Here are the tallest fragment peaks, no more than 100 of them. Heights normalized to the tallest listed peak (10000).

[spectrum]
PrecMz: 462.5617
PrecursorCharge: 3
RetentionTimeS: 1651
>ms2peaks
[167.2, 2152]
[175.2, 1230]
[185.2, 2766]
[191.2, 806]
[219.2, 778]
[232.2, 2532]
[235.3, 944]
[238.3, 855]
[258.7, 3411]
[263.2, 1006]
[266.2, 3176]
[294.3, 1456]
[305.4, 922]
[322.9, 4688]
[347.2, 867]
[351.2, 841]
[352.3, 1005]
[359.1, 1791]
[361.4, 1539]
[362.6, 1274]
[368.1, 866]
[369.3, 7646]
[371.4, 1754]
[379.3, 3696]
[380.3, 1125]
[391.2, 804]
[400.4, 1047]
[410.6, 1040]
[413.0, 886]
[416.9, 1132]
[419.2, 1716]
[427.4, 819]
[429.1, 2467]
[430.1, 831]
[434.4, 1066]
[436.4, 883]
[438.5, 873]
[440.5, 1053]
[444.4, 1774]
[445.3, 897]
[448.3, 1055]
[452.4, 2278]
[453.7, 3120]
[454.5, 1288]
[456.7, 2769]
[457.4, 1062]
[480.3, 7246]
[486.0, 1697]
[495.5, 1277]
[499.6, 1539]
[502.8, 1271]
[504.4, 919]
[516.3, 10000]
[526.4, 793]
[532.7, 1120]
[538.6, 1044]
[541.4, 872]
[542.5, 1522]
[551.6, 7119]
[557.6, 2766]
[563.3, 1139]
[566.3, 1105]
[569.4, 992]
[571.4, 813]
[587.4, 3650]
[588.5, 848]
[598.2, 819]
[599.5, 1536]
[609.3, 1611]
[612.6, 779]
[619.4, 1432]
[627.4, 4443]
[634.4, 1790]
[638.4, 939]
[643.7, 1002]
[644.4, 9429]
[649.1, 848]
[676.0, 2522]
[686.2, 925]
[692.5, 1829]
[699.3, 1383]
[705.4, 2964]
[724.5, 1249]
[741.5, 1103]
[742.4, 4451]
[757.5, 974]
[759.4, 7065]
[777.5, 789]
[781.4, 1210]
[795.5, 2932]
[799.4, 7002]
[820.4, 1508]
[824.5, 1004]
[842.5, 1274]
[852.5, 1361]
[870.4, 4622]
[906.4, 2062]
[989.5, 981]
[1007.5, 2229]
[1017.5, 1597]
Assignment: H(cam)AITFDGAFHGR 0.35; else (cam)-HAITFDGAFHGR 0.35
Observed mass: 1384.663 Da
Peak labels (first sequence): 516.3 y4; 644.4 y6; 369.3 y3; 480.3 b4; 759.4 y7; 799.4 b7; 322.9 y6²⁺; 870.4 b8; 742.4 b6; 627.4 b5; 379.3 b3; 587.4 y5; 258.7 y4²⁺; 266.2 b2; 453.7 y8²⁺; 232.2 y2; 1007.5 y9; 167.2 a1; 906.4 y8; 609.3 b5-H2O; 1017.5 b9; 852.5 b8-H2O; 175.2 y1; 400.4 b7²⁺; 504.4 y9²⁺; 588.5 y5 13C

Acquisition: Sample details: run type: fraction series; organism: Candidatus Nanohaloarchaeum antarcticus with Halorubrum lacusprofundi (enrichment co-culture); material: cells (whole cell protein extract); extract: SDS-PAGE gel slice, in-gel trypsin digest; fraction: gel slice 52-95 kDa. The peptides result from digestion with trypsin. Mass spectrometer used: Orbitrap Fusion Lumos. Fragment tolerance: 0.5 m/z.